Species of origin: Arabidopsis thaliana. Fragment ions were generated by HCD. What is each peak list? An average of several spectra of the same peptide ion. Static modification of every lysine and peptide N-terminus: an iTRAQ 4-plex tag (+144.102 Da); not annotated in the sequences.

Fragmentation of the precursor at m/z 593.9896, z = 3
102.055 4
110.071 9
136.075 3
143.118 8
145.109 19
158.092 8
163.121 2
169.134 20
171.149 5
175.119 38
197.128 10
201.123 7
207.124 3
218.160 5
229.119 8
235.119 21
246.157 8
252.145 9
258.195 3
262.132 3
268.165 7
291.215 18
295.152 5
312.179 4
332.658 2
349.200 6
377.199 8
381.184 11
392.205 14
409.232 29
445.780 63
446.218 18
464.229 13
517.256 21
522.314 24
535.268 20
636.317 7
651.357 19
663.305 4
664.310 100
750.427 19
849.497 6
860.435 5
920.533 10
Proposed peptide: TMSAEPVAVVELPHR [99%]
PTMs: only the fixed ones; Share of listed intensity explained: 79%; Bonds covered: 13 of 14; Organism: Arabidopsis thaliana; Order not shown by the fragments: P6-V7
Peak assignments:
- 102.055: Imm-E
- 110.071: Imm-H
- 145.109: cleaved tag
- 158.092: y1-NH3
- 169.134: int(PV-CO)
- 175.119: y1
- 197.128: int(PV)
- 201.123: int(VE-CO)
- 207.124: int(PH-CO)
- 218.160: a1
- 229.119: int(VE)
- 235.119: int(PH)
- 246.157: b1
- 268.165: int(PVA)
- 295.152: y2-NH3
- 312.179: y2
- 349.200: a2
- 377.199: b2
- 392.205: y3-NH3
- 409.232: y3
- 446.218: b3-H2O
- 464.229: b3
- 517.256: b4-H2O
- 522.314: y4
- 535.268: b4
- 636.317: a5
- 651.357: y5
- 664.310: b5
- 750.427: y6
- 849.497: y7
- 860.435: b7
- 920.533: y8